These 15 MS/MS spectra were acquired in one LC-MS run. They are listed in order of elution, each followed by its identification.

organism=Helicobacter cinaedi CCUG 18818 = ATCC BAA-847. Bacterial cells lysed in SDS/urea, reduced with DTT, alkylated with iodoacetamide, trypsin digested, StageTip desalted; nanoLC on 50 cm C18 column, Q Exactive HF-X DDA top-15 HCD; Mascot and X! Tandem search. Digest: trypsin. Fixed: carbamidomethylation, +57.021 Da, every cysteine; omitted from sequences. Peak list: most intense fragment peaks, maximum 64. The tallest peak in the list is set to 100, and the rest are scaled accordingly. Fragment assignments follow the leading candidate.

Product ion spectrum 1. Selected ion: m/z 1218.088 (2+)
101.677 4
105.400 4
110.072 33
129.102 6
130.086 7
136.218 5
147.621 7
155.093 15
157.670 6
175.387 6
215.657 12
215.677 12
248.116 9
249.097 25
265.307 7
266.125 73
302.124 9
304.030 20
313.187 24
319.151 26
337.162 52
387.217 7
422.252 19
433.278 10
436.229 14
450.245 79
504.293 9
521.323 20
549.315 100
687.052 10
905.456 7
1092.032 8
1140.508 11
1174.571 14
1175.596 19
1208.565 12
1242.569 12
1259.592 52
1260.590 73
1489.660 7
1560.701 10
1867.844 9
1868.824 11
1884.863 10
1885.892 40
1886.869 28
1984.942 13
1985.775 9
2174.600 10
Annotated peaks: y4 (433.278), y11 (1259.592), y17 (1884.863), b2 +HQ (266.125), b3 +A (337.162), b4 +I (450.245), b5 +V (549.315), b11 (1174.571), b17 (1885.892), y1-H2O (129.102), y1-NH3 (130.086), y11-NH3 (1242.569), b2-H2O (248.116), b2-NH3 (249.097), b3-H2O (319.151), b17-H2O (1867.844), b17-NH3 (1868.824), a4 (422.252), a5 (521.323), precursor-NH3++ (1208.565), internal QAI (313.187), imm(H) (110.072), y11 iso1 (1260.590)
Hits: {"HQAIVPEVANDPQENENDKASK selected as M+2": 0.85}
Modified residues: none
Chemical formula: C101H161N31O39
Theoretical neutral mass: 2432.1568 Da
Bonds covered: 7 of 21
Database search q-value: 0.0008
Protein match: HrgA protein (hrgA, A0AAI8MQ74)
Position in protein: 79-100
Precursor neutral mass: 2434.161 Da (M+2 peak)

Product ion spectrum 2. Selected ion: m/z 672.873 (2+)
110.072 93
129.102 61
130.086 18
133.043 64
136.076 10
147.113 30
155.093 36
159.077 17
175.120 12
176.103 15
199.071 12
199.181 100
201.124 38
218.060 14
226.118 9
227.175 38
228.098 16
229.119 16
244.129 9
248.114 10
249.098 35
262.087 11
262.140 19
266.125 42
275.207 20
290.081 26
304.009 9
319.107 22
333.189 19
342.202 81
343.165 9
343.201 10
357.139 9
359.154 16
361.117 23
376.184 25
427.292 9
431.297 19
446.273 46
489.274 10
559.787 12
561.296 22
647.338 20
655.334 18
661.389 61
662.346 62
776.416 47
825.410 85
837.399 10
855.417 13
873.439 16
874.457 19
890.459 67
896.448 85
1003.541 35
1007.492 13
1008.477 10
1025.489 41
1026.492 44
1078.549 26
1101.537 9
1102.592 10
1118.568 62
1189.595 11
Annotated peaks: y1 +K (147.113), y2 +K (275.207), y4 +GV (431.297), y6 +TE (661.389), y7 +N[+0.9840] (776.416), y8 +N (890.459), y9 +I (1003.541), y10 +D (1118.568), y10++ (559.787), b2 +LL (227.175), b3 +D (342.202), y1-H2O (129.102), y1-NH3 (130.086), y8-NH3 (873.439), y10-NH3 (1101.537), a2 (199.181)
Hits: {"LLDINN[+0.9840]TEGVKK": 0.99}
Modified residues: deamidation on N6
Chemical formula: C58H101N15O21
Theoretical neutral mass: 1343.7296 Da
Bonds covered: 8 of 11
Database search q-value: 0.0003
Precursor neutral mass: 1343.731 Da

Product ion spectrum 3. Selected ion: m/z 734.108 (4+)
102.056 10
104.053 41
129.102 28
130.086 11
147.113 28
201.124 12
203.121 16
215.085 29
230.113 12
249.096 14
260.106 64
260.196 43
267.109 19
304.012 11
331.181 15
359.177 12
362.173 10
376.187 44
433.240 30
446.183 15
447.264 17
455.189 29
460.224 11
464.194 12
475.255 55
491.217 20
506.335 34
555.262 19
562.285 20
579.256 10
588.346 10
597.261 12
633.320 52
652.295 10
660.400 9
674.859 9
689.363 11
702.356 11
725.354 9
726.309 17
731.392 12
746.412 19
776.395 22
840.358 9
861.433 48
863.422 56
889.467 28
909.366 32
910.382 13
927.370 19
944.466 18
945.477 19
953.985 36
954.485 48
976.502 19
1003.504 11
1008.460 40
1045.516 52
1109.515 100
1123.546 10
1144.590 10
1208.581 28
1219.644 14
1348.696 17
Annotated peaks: y1 +K (147.113), y2 +I (260.196), y6 (660.400), y11 (1219.644), y12 +E (1348.696), y12++ (674.859), y13++ +I (731.392), y16++ +STQ (889.467), y17++ +E (953.985), y18++ +V (1003.504), b2 +EH (267.109), b5 +TTQ (597.261), b6 +E (726.309), b7 +N (840.358), b8 +S (927.370), b8++ (464.194), y1-H2O (129.102), y1-NH3 (130.086), y17-NH3++ (945.477), b2-H2O (249.096), b5-H2O (579.256), b8-H2O (909.366), b8-H2O++ (455.189), a1 (102.056), y17++ iso1 (954.485)
Hits: {"EHTTQENSVESTQIESTKQDSALEIK selected as M+1": 0.99}
Modified residues: none
Chemical formula: C120H198N34O51
Theoretical neutral mass: 2931.3945 Da
Bonds covered: 13 of 25
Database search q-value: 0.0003
Protein match: Phosphatidate cytidylyltransferase (cdsA, A0AAI8MPL8)
Position in protein: 3-28
Precursor neutral mass: 2932.403 Da (M+1 peak)

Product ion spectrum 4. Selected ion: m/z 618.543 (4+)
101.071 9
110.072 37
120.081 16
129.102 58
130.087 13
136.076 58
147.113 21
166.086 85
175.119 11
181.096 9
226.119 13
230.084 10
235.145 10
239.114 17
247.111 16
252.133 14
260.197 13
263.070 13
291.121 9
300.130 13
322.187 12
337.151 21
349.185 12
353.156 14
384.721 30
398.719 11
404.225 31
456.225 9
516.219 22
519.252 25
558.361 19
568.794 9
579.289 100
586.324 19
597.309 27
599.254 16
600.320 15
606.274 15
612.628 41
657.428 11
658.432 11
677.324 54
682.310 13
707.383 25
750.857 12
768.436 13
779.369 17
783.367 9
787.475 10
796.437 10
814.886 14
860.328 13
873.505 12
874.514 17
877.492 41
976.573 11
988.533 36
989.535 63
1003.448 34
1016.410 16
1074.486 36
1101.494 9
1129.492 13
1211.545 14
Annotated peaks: y1 +R (175.119), y3 +TQ (404.225), y4 +D (519.252), y5 +Y (682.310), y6 +T (783.367), y8 +GY (1003.448), y10 +HA (1211.545), y10++ (606.274), b2 +HT (239.114), b3 +N (353.156), b4 +Y (516.219), b9 (1074.486), b5-H2O (599.254), b5-H2O++ (300.130), internal ALH (322.187), imm(Q) (101.071), imm(H) (110.072), imm(Y) (136.076)
Hits: {"HTNYTQDTLALHAGYTYDTQR selected as M+2": 0.99}
Modified residues: none
Chemical formula: C107H157N31O37
Theoretical neutral mass: 2468.1357 Da
Bonds covered: 11 of 20
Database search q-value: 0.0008
Protein match: O-acetylhomoserine (Thiol)-lyase (metY, A0AAI8ML10)
Position in protein: 6-26
Precursor neutral mass: 2470.143 Da (M+2 peak)

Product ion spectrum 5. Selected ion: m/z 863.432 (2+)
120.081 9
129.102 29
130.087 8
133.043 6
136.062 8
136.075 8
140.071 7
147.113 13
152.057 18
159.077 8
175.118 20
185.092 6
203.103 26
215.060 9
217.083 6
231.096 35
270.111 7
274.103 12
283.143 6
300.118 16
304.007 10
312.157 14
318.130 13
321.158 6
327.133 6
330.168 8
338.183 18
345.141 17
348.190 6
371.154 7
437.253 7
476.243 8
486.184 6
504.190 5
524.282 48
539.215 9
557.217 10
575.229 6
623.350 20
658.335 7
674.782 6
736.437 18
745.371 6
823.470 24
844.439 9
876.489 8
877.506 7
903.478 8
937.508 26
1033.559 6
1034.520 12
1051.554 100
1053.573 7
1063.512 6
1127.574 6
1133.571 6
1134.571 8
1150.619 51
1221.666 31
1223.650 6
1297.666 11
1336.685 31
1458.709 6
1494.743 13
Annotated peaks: y1 +R (175.118), y2 +Y (338.183), y3 +V (437.253), y4 +S (524.282), y5 +V (623.350), y6 +L (736.437), y7 +S (823.470), y8 +N (937.508), y9 +N (1051.554), y10 +V (1150.619), y11 +A (1221.666), y12 +D (1336.685), y14 +SA (1494.743), b2 +TE (231.096), b3 +S (318.130), b5 +AD (504.190), b6 +A (575.229), y2-NH3 (321.158), y9-NH3 (1034.520), b3-H2O (300.118), b4-H2O (371.154), b5-H2O (486.184), b6-H2O (557.217), a2 (203.103), internal SA (159.077), internal ES (217.083), internal SAD (274.103), internal SADA (345.141), imm(Y) (136.075)
Hits: {"TESADAVNNSLVSVYR selected as M+1": 0.99}
Modified residues: none
Chemical formula: C72H117N21O28
Theoretical neutral mass: 1723.8377 Da
Bonds covered: 14 of 15
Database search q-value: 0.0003
Precursor neutral mass: 1724.849 Da (M+1 peak)

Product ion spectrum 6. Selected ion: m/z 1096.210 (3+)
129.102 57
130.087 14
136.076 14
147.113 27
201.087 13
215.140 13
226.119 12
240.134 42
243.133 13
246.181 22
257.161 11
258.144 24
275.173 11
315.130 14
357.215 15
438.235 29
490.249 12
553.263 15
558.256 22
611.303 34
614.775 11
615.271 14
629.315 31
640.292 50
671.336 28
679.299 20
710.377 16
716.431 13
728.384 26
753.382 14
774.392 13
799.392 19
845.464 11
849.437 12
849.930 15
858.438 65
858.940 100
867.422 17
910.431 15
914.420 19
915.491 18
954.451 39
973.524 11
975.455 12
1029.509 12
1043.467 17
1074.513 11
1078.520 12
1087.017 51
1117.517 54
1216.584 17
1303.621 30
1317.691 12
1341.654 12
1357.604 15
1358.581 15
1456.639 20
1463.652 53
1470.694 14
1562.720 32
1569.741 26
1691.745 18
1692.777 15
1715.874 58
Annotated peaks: y1 +K (147.113), y2 +V (246.181), y4 +DE (490.249), y7 +ELL (845.464), y8 +Q (973.524), y11 +SEK (1317.691), y13++ +TE (774.392), y15 +PA (1715.874), y15++ (858.438), b2 +AE (201.087), b3 +N (315.130), b5 +KD (558.256), b6 +L (671.336), b7 +Q (799.392), b8 +D (914.420), b9 +E (1043.467), b11++ +QG (614.775), b12 +E (1357.604), b12++ (679.299), b13 +V (1456.639), b14 +I (1569.741), b24++ (1341.654), y1-H2O (129.102), y1-NH3 (130.087), y3-H2O (357.215), y15-H2O++ (849.437), y15-NH3++ (849.930), b18-H2O++ (975.455), y15++ iso1 (858.940)
Hits: {"AENKDLQDEQGEVIPATESEKQELLDEVK selected as M+2": 0.99}
Modified residues: none
Chemical formula: C138H226N36O56
Theoretical neutral mass: 3283.5943 Da
Bonds covered: 19 of 28
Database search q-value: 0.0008
Protein match: Small ribosomal subunit protein uS2 (rpsB, A0AAI8QG63)
Position in protein: 224-252
Precursor neutral mass: 3285.608 Da (M+2 peak)

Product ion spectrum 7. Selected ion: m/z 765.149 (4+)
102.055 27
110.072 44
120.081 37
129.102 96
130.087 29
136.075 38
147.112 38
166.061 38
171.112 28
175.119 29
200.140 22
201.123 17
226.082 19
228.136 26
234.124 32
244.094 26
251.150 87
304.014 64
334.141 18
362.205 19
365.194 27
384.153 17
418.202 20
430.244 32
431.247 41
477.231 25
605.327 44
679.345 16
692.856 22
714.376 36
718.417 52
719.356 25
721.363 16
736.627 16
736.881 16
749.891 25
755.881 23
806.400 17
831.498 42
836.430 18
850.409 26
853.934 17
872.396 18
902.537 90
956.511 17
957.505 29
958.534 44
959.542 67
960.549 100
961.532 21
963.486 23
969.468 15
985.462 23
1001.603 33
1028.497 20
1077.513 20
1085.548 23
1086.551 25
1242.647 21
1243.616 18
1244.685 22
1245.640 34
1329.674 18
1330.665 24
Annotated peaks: y1 +K (147.112), y3 +SQ (362.205), y4 +D (477.231), y5 +K (605.327), y6 +L (718.417), y7 +L (831.498), y8 +A (902.537), y9 +V (1001.603), y11 +NE (1244.685), b2 +IH (251.150), b3 +N (365.194), b6 +LNE (721.363), b8 +TY (985.462), b12++ (692.856), b14++ +IN (806.400), b17++ +AEN (963.486), b19++ +EV (1077.513), y1-H2O (129.102), y1-NH3 (130.087), y13-NH3++ (714.376), imm(E) (102.055), imm(H) (110.072), imm(Y) (136.075)
Hits: {"IHNLNETYKDGVINAENEVALLKDSQK selected as M+2": 0.98}
Modified residues: none
Chemical formula: C132H215N37O46
Theoretical neutral mass: 3054.5622 Da
Bonds covered: 16 of 26
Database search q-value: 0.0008
Precursor neutral mass: 3056.567 Da (M+2 peak)

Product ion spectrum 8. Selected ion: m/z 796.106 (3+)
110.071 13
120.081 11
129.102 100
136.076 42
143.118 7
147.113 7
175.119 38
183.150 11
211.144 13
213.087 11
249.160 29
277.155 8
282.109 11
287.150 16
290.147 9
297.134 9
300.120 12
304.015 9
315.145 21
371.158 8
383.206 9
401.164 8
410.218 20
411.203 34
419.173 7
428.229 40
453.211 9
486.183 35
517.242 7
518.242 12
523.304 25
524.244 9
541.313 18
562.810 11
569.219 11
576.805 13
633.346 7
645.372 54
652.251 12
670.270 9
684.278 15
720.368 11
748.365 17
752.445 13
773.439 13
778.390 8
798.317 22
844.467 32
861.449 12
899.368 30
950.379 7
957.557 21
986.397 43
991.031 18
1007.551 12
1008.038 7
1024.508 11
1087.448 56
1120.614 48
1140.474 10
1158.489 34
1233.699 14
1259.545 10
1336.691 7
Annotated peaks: y1 +R (175.119), y5 (645.372), y7 +AQ (844.467), y8 +I (957.557), y9 +Y (1120.614), y10 +I (1233.699), y17++ (991.031), b2 +YL (277.155), b10++ (576.805), b11++ +I (633.346), a2 (249.160), internal VEN[+0.9840]G (401.164), imm(H) (110.071), imm(Y) (136.076)
Hits: {"YLKPLVEN[+0.9840]GHIYIAQPPLYR selected as M+1": 0.90}
Modified residues: deamidation on N8
Chemical formula: C114H173N27O29
Theoretical neutral mass: 2384.2893 Da
Bonds covered: 8 of 19
Protein match: DNA gyrase subunit B (gyrB, A0AAI8QI99)
Position in protein: 513-532
Precursor neutral mass: 2385.296 Da (M+1 peak)

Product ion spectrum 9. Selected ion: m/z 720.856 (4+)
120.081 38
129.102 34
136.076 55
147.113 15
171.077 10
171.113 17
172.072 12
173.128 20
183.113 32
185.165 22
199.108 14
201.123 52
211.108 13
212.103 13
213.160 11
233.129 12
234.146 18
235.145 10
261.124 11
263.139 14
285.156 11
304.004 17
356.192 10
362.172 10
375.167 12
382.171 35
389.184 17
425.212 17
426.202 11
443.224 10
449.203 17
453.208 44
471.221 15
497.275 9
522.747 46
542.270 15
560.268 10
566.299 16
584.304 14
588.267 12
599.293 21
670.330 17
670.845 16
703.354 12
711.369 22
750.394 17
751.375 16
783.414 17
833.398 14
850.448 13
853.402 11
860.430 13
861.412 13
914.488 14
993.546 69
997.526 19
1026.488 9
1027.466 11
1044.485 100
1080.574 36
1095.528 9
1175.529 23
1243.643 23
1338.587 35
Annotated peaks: y1 +K (147.113), y2 +S (234.146), y5 +HGN (542.270), y6 +G (599.293), y7 +A (670.330), y8 +Y (833.398), y10 +PN (1044.485), y10++ (522.747), y11 +M (1175.529), y11++ (588.267), y12 +Y (1338.587), y16++ (861.412), b6 (471.221), b7 +I (584.304), y1-H2O (129.102), y10-H2O (1026.488), y10-NH3 (1027.466), b2-H2O (211.108), b5-H2O (382.171), b6-H2O (453.208), b7-H2O (566.299), a2 (201.123), a6 (443.224), internal GN (172.072), internal IV-CO (185.165), internal PN (212.103), internal IV (213.160), internal VY-CO (235.145), internal VY (263.139), internal GNL (285.156), internal PNY (375.167), imm(Y) (136.076)
Hits: {"EVGGGAIVSLSSTGNLVYMPNYAGHGNSK selected as M+1": 0.90}
Modified residues: none
Chemical formula: C124H195N35O42S
Theoretical neutral mass: 2878.3920 Da
Bonds covered: 12 of 28
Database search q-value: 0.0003
Protein match: 7-alpha-hydroxysteroid dehydrogenase (HCBAA847_1213, A0AAI8MJ46)
Position in protein: 146-174
Precursor neutral mass: 2879.395 Da (M+1 peak)

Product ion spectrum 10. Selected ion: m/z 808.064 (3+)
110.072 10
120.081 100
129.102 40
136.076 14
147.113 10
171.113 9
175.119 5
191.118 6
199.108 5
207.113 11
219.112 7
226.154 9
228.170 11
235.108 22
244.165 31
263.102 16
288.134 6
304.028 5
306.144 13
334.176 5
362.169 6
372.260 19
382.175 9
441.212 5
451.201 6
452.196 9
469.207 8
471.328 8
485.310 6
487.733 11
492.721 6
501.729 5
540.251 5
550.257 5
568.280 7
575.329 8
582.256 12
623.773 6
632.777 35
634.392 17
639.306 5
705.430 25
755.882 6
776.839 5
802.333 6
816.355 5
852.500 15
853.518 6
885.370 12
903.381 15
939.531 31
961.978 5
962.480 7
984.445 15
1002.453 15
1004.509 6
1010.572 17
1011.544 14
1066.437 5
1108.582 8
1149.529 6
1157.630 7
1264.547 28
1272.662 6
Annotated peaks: y1 +K (147.113), y2 +P (244.165), y3 +K (372.260), y4 +V (471.328), y5 +Y (634.392), y6 +A (705.430), y7 +F (852.500), y8 +S (939.531), y9 +A (1010.572), y10 +F (1157.630), y11 +D (1272.662), b2 +TP (199.108), b3 +Y (362.169), b7 (816.355), b8 +S (903.381), b8++ (452.196), b9 +V (1002.453), b9++ (501.729), b10 +F (1149.529), b11 +D (1264.547), b11++ (632.777), y1-H2O (129.102), y2-H2O (226.154), b8-H2O (885.370), b9-H2O (984.445), b9-H2O++ (492.721), b11-H2O++ (623.773), a2 (171.113), a3 (334.176), internal FA-CO (191.118), internal SF-CO (207.113), internal FA (219.112), internal VK (228.170), internal SF (235.108), internal FD (263.102), internal FAS-H2O (288.134), internal FAS (306.144), internal FAY (382.175), internal SFAY (469.207), imm(H) (110.072), imm(F) (120.081), imm(Y) (136.076)
Hits: {"TPYTHTDSVFDFASFAYVKPK selected as M+1": 0.99}
Modified residues: none
Chemical formula: C115H161N25O33
Theoretical neutral mass: 2420.1689 Da
Bonds covered: 16 of 20
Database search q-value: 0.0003
Protein match: Carbamoyl phosphate synthase small chain (carA, A0AAI8MKJ3)
Position in protein: 167-187
Precursor neutral mass: 2421.170 Da (M+1 peak)

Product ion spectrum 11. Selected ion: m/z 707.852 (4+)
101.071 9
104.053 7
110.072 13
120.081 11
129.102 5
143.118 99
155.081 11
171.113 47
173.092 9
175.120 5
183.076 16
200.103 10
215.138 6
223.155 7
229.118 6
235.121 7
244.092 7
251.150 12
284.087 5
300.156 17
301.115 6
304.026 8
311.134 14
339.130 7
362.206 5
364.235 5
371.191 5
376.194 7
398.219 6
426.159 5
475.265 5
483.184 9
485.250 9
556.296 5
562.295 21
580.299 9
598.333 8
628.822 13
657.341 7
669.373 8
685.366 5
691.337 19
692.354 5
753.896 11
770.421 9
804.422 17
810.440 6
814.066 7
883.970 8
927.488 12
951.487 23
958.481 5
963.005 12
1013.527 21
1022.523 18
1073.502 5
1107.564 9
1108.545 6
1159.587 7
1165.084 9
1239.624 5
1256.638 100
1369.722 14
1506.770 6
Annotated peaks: y1 +R (175.120), y3 +SN (376.194), y4 +V (475.265), y5 +S (562.295), y6 +E (691.337), y7 +L (804.422), y8 +F (951.487), y9 +A (1022.523), y10 +H (1159.587), y10++ (580.299), y11 +P (1256.638), y11++ (628.822), y12 +L (1369.722), y12++ (685.366), y13 +H (1506.770), y13++ (753.896), y14++ +L (810.440), y15++ +F (883.970), y16++ +S (927.488), y17++ +A (963.005), y18++ +T (1013.527), y20++ +GM (1107.564), y21++ +D (1165.084), b2 +AV (171.113), b3 +E (300.156), b4 +A (371.191), y11-NH3 (1239.624), a2 (143.118), internal TA-H2O (155.081), internal TA (173.092), internal AQ (200.103), internal LH-CO (223.155), internal VE (229.118), internal PH (235.121), internal QD (244.092), internal LH (251.150), internal QDG (301.115), internal LHL (364.235), internal FLH (398.219), internal SFLH (485.250), imm(Q) (101.071), imm(M) (104.053), imm(H) (110.072), imm(F) (120.081)
Hits: {"AVEAQDGMTASFLHLPHAFLESVSNR selected as M+1": 0.99}
Modified residues: none
Chemical formula: C124H191N35O39S
Theoretical neutral mass: 2826.3759 Da
Bonds covered: 22 of 25
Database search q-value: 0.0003
Protein match: GMP synthase [glutamine-hydrolyzing] (guaA, A0AAI8MMW1)
Position in protein: 532-557
Precursor neutral mass: 2827.379 Da (M+1 peak)

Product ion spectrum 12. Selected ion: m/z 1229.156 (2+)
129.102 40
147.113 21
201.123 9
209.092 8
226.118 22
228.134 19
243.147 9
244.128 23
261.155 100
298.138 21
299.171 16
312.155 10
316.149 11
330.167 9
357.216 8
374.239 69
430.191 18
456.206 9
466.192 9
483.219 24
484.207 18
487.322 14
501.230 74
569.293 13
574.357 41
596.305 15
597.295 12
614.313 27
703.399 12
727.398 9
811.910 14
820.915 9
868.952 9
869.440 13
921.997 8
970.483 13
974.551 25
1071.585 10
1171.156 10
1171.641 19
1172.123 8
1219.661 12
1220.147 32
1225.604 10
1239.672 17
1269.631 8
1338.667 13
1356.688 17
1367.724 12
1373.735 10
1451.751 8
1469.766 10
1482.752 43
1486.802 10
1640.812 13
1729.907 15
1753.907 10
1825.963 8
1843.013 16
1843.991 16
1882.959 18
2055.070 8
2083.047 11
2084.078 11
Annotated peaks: y1 +K (147.113), y2 +N (261.155), y3 +I (374.239), y4 +I (487.322), y5 +S (574.357), y6 +E (703.399), y9 +GTL (974.551), y12 +RQD (1373.735), y15 +NEI (1729.907), y16++ +L (921.997), b3 +DSI (316.149), b4 +N (430.191), b5 +A (501.230), b6 +I (614.313), b7 +L (727.398), b9 +NE (970.483), b11 +IR (1239.672), b12 +Q (1367.724), b13 +D (1482.752), b15 +GT (1640.812), b15++ (820.915), b16 +L (1753.907), b17 +E (1882.959), b19 +SI (2083.047), y1-H2O (129.102), y2-H2O (243.147), y2-NH3 (244.128), y3-NH3 (357.216), y16-NH3 (1825.963), b3-H2O (298.138), b5-H2O (483.219), b5-NH3 (484.207), b6-H2O (596.305), b15-H2O++ (811.910), b16-NH3++ (868.952), a19 (2055.070), precursor-NH3++ (1220.147), internal SI (201.123), internal IN (228.134), internal INA (299.171), internal LES-H2O (312.155), internal LES (330.167)
Hits: {"DSINAILNEIRQDGTLESIINK selected as M+1": 0.99}
Modified residues: none
Chemical formula: C104H178N30O38
Theoretical neutral mass: 2455.2918 Da
Bonds covered: 17 of 21
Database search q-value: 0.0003
Precursor neutral mass: 2456.297 Da (M+1 peak)

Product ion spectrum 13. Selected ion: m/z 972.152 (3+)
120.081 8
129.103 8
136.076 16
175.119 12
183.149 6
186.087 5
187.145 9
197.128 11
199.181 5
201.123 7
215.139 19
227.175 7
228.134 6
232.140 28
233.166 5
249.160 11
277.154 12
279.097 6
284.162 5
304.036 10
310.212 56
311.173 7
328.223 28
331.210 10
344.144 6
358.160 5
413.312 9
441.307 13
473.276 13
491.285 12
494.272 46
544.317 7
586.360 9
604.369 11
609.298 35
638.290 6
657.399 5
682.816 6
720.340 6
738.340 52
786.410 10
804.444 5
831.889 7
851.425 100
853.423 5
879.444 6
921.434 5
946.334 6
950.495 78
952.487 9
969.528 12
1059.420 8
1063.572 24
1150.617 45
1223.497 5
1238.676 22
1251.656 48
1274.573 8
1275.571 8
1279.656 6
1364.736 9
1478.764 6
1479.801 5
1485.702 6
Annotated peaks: y1 +R (175.119), y2 +G (232.140), y3 +V (331.210), y4 +Y (494.272), y5 +D (609.298), y6 +E (738.340), y7 +L (851.425), y8 +V (950.495), y9 +L (1063.572), y10 +S (1150.617), y11 +T (1251.656), y12 +L (1364.736), b2 +LT (215.139), b3 +I (328.223), b4 +L (441.307), b5 +Y (604.369), b7 +AE (804.444), b2-H2O (197.128), b3-H2O (310.212), b5-H2O (586.360), b6-H2O (657.399), a2 (187.145), a4 (413.312), internal AN (186.087), internal IL-CO (199.181), internal SL (201.123), internal IL (227.175), internal NL (228.134), internal LY-CO (249.160), internal LY (277.154), internal DY (279.097), internal LED (358.160), internal TILY (491.285), imm(Y) (136.076)
Hits: {"LTILYAEDDNDTANLTSLVLEDYVGR selected as M+1": 0.99}
Modified residues: none
Chemical formula: C127H201N31O47
Theoretical neutral mass: 2912.4291 Da
Bonds covered: 17 of 25
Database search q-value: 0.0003
Precursor neutral mass: 2913.434 Da (M+1 peak)

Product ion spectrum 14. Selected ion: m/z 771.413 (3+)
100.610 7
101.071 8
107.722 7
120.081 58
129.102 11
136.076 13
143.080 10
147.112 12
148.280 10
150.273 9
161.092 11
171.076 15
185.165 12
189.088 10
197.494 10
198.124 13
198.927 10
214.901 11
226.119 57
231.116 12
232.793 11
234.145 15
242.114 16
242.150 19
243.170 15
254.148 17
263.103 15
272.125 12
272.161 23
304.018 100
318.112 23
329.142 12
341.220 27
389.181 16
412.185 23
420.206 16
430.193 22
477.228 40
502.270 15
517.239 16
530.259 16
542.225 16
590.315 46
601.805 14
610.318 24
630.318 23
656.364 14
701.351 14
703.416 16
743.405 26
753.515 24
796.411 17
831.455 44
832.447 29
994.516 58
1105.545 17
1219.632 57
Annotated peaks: y1 +K (147.112), y2 +S (234.145), y4 +AD (420.206), y5 +G (477.228), y6 +I (590.315), y9 +GAI (831.455), y10 +Y (994.516), y12 +PQ (1219.632), y12++ (610.318), b2 +ST (189.088), b9 (832.447), y1-H2O (129.102), y11-NH3 (1105.545), y12-NH3++ (601.805), b2-H2O (171.076), b3-H2O (272.125), b5-H2O (430.193), b7-H2O (656.364), b8-H2O (743.405), a2 (161.092), internal PQ-CO (198.124), internal PQ (226.119), internal GAI (242.150), internal SAI-H2O (254.148), internal SAI (272.161), internal PQY (389.181), internal PQYGA (517.239), imm(Q) (101.071), imm(F) (120.081), imm(Y) (136.076)
Hits: {"STTSAILSAIFPQYGAIIGADSK selected as M+1": 0.90}
Modified residues: none
Chemical formula: C104H167N25O34
Theoretical neutral mass: 2310.2107 Da
Bonds covered: 10 of 22
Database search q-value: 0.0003
Protein match: UDP-N-acetylmuramate--L-alanine ligase (murC, A0AAI8MPB9)
Position in protein: 112-134
Precursor neutral mass: 2311.217 Da (M+1 peak)

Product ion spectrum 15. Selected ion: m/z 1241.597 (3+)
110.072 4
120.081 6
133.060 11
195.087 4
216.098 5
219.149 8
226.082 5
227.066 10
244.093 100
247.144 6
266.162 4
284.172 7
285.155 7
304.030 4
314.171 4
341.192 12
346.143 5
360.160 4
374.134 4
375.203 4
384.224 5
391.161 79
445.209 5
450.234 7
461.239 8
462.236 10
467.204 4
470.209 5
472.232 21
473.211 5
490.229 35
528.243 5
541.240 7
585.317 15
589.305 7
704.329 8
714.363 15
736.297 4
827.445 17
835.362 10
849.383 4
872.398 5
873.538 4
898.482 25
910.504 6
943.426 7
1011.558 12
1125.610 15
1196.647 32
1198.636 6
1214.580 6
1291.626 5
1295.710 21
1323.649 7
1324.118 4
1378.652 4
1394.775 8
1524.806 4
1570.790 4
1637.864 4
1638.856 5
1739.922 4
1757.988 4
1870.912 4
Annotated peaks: y2 +HK (284.172), y3 +G (341.192), y4 +M (472.232), y5 +I (585.317), y6 +E (714.363), y7 +L (827.445), y8 +A (898.482), y9 +L (1011.558), y10 +N (1125.610), y11 +A (1196.647), y12 +V (1295.710), y13 +V (1394.775), y15 +NE (1637.864), b2 +DQ (244.093), b3 +F (391.161), b4 +V (490.229), b5 +V (589.305), b6 +D (704.329), b7 +M (835.362), y2-H2O (266.162), y27-NH3++ (1378.652), b2-H2O (226.082), b2-NH3 (227.066), b3-NH3 (374.134), a2 (216.098), a4 (462.236), internal GH (195.087), internal FV-CO (219.149), internal FV (247.144), internal VAN (285.155), internal VVD (314.171), internal VDM (346.143), internal DMI (360.160), internal QFV (375.203), internal VVAN (384.224), internal VVDM (445.209), internal FVVD (461.239), imm(H) (110.072), imm(F) (120.081), y15 iso1 (1638.856)
Hits: {"DQFVVDMIQGGAGTSTNM[+15.9949]NTNEVVANLALEIMGHK selected as M+2": 0.85, "DQFVVDM[+15.9949]IQGGAGTSTNMNTNEVVANLALEIMGHK selected as M+2": 0.05}
The doubt is over which residue is modified.
Modified residues: oxidation on M18
Chemical formula: C156H254N44O55S3
Theoretical neutral mass: 3719.7593 Da
Bonds covered: 19 of 34
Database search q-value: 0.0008
Protein match: Aspartate ammonia-lyase (aspA, A0AAI8QH55)
Position in protein: 88-122
Precursor neutral mass: 3721.769 Da (M+2 peak)